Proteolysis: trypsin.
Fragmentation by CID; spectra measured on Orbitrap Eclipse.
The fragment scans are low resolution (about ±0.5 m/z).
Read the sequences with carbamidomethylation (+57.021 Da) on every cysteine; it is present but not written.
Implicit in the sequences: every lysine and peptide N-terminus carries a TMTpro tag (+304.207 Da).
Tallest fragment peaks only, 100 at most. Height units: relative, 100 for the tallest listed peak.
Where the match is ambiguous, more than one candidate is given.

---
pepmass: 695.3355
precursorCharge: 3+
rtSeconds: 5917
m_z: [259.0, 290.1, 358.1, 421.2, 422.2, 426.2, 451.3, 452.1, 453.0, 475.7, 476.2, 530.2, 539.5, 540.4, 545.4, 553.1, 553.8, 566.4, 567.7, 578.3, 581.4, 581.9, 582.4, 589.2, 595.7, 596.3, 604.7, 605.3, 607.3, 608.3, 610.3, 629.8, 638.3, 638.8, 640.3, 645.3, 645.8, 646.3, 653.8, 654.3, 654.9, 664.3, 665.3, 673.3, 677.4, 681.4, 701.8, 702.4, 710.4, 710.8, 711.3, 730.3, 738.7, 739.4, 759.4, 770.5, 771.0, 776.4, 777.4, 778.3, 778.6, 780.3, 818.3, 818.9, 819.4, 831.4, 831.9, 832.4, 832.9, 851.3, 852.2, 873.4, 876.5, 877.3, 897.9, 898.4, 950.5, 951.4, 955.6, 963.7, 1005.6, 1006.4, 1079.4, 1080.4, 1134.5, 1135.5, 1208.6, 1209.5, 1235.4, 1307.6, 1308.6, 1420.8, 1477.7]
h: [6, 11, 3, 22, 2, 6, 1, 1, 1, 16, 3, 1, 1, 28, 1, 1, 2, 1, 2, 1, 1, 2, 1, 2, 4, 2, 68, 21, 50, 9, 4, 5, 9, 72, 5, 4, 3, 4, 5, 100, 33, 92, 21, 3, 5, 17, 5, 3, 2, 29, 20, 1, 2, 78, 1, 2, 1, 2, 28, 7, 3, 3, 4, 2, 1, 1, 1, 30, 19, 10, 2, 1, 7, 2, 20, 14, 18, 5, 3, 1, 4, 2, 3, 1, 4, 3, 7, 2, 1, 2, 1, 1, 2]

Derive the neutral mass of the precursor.
2082.985 Da, i.e. (m/z − 1.00728) × 3.

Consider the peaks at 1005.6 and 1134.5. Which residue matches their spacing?
The separation is 128.9, consistent with glutamate (E) at residue mass 129.0.

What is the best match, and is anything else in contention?
  TDGSDAVEEVIGWMDR, probability 0.99

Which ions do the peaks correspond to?
290.1: y2
421.2: y3
422.2: y3 13C
475.7: b7^2+
540.4: b8^2+
567.7: y9^2+
604.7: b9^2+
607.3: y4
608.3: y4 13C
645.3: b10-H2O^2+
654.3: b10^2+
664.3: y5
711.3: b11^2+
739.4: b12^2+
777.4: y6
778.3: y6 13C
780.3: b5
832.4: b13^2+
851.3: b6
852.2: b6 13C
876.5: y7
877.3: y7 13C
897.9: b14^2+
950.5: b7
951.4: b7 13C
955.6: b15^2+
1005.6: y8
1006.4: y8 13C
1079.4: b8
1080.4: b8 13C
1134.5: y9
1135.5: y9 13C
1208.6: b9
1209.5: b9 13C
1307.6: b10
1308.6: b10 13C
1477.7: b12

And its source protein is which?
Alanine racemase N-terminal domain-containing protein (KY5_4040, A0A291QBW1), residues 152 to 167 (other genes whose proteins hold it: 1).